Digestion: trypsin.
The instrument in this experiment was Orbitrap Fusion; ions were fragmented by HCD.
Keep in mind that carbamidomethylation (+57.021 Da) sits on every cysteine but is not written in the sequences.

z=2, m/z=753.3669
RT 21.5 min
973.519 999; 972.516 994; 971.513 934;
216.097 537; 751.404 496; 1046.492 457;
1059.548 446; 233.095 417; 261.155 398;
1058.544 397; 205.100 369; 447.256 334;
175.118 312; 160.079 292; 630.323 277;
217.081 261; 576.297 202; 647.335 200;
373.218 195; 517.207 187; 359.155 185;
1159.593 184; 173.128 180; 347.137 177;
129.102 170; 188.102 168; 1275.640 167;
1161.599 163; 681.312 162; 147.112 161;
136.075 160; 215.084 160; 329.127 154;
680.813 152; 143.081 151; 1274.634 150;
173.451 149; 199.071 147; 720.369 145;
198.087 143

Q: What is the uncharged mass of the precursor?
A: Subtract 1.00728 from the m/z and multiply the result by 2: 1504.719 Da.

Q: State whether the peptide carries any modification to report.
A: No reportable modification.

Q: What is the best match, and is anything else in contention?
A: MTNTSPNLAESVNK (99%)

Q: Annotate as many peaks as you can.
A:
- 147.11: y1
- 261.16: y2
- 447.26: y4
- 576.30: y5
- 647.34: y6
- 971.51: y9
- 1058.54: y10
- 1159.59: y11
- 233.10: b2
- 347.14: b3
- 129.10: y1-H2O
- 215.08: b2-H2O
- 329.13: b3-H2O
- 517.21: b5-H2O
- 205.10: a2
- 972.52: y9 iso1
- 973.52: y9 iso2
- 1059.55: y10 iso1